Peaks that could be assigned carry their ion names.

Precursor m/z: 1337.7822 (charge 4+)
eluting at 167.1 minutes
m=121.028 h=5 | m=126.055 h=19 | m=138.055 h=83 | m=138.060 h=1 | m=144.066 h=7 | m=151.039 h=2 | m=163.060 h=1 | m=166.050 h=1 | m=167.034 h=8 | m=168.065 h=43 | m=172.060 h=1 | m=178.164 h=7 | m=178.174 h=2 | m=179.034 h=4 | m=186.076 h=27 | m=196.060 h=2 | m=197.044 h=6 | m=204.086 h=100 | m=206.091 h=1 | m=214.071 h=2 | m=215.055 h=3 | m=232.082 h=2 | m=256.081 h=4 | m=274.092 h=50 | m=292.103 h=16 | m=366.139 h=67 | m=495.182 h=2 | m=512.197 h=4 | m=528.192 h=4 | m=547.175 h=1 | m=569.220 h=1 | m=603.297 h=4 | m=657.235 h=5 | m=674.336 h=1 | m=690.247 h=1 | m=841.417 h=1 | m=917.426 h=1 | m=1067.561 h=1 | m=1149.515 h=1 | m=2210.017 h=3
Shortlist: none found

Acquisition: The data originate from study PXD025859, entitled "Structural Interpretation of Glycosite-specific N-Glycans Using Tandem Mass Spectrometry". Recorded for this sample: organism: Mus musculus; material: brain; treatment: untreated; extract: C18 desalting, MAX then HILIC glycopeptide enrichment. Protein cleavage by trypsin. The instrument was Orbitrap Fusion Lumos, and the fragmentation method was HCD.